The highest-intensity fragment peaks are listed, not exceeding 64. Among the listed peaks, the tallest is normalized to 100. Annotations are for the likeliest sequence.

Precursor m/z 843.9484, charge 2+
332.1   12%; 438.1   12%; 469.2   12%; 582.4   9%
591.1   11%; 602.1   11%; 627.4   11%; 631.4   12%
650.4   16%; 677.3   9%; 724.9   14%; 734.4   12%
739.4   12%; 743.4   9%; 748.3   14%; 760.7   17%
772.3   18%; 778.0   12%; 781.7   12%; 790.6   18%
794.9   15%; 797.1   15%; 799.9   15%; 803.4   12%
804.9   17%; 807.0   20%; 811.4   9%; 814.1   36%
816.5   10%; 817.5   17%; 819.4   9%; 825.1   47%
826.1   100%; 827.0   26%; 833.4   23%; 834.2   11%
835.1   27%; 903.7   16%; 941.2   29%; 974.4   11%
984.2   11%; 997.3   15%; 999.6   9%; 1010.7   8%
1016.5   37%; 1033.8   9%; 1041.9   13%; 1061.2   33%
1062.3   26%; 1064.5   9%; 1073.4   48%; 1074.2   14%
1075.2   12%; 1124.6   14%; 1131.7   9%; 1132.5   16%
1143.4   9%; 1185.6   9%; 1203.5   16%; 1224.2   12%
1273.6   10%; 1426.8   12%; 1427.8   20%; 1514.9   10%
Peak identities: {"332.1": "y3", "835.1": "parent-H2O++", "974.4": "y9", "1061.2": "y10", "1062.3": "y10 isotope", "1132.5": "y11", "1185.6": "b12", "1426.8": "b15"}
Peptide call: SVAVVVASEDDIVAANK, low or SVAVVVASEDDLVAANK, low

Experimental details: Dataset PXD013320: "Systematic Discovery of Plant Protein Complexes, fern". Sampled organism(s): Ceratopteris richardii. Sample conditions: run type: fraction series; material: frond extract; extract: native extract, size exclusion chromatography. The proteins had been digested by trypsin. Mass spectrometer used: Orbitrap Fusion. Low-resolution MS/MS; allow 0.5 m/z on fragment masses.